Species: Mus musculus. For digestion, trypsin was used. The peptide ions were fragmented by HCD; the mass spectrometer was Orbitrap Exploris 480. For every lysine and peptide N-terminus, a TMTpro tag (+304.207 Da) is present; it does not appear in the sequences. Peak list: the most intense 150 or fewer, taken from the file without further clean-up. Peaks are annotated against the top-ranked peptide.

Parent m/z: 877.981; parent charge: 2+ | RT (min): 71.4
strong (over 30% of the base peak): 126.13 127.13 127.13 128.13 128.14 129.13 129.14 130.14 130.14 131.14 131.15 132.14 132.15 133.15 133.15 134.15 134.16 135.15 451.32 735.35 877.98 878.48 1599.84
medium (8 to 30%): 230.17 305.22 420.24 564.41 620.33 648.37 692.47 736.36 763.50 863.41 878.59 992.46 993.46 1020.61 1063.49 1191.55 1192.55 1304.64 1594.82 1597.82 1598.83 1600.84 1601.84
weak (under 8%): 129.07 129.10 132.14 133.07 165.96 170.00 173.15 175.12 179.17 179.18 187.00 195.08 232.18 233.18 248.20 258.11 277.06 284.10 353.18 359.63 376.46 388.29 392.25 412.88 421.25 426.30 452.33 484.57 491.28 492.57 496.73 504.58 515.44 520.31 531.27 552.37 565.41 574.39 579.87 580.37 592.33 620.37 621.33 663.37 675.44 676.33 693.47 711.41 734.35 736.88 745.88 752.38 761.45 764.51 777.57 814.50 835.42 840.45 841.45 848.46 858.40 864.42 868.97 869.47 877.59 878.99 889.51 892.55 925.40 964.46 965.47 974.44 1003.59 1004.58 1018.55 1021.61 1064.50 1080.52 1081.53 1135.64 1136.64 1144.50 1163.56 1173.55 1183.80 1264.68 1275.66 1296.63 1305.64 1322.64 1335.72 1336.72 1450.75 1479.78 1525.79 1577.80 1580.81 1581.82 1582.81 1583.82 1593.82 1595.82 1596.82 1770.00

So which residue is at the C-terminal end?
K, that is, lysine.

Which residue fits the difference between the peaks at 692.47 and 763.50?
With a residue mass of 71.04, alanine (A) matches the gap of 71.03.

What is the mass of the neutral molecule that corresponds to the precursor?
The value is 1753.947 Da, the product of (m/z − 1.00728) and 2.

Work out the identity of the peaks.
451.32 → y1 +K
564.41 → y2 +L
692.47 → y3 +Q
763.50 → y4 +A
892.55 → y5 +E
1020.61 → y6 +Q
1135.64 → y7 +D
1264.68 → y8 +E
1335.72 → y9 +A
420.24 → b1 +D
491.28 → b2 +A
620.33 → b3 +E
735.35 → b4 +D
863.41 → b5 +Q
992.46 → b6 +E
1063.49 → b7 +A
1191.55 → b8 +Q
1304.64 → b9 +L
675.44 → y3-NH3
1003.59 → y6-NH3
974.44 → b6-H2O
1173.55 → b8-H2O
392.25 → a1
592.33 → a3
835.42 → a5
964.46 → a6
1163.56 → a8
868.97 → precursor-H2O++
877.98 → precursor++
258.11 → int. QE
305.22 → cleaved tag
126.13 → reporter ion
127.13 → reporter ion
127.13 → reporter ion
128.13 → reporter ion
128.14 → reporter ion
129.13 → reporter ion
129.14 → reporter ion
130.14 → reporter ion
130.14 → reporter ion
131.14 → reporter ion
131.15 → reporter ion
132.14 → reporter ion
132.14 → reporter ion
132.15 → reporter ion
133.15 → reporter ion
133.15 → reporter ion
134.15 → reporter ion
134.16 → reporter ion
135.15 → reporter ion
421.25 → b1 M+1
452.33 → y1 M+1
565.41 → y2 M+1
621.33 → b3 M+1
693.47 → y3 M+1
736.36 → b4 M+1
764.51 → y4 M+1
864.42 → b5 M+1
869.47 → precursor-H2O++ M+1
878.48 → precursor++ M+1
878.99 → precursor++ M+2
965.47 → a6 M+1
993.46 → b6 M+1
1004.58 → y6-NH3 M+1
1021.61 → y6 M+1
1064.50 → b7 M+1
1136.64 → y7 M+1
1192.55 → b8 M+1
1305.64 → b9 M+1
1336.72 → y9 M+1

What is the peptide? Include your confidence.
DAEDQEAQLK (almost certain, 99%)

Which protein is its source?
Nuclear migration protein nudC (Nudc, O35685), residues 124 to 133.

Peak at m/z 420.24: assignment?
Assignment for m/z 420.24: b1, i.e. the first residue (D), charge 1+.

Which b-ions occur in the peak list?
b1, b2, b3, b4, b5, b6, b7, b8 and b9.

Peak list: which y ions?
y1, y2, y3, y4, y5, y6, y7, y8 and y9.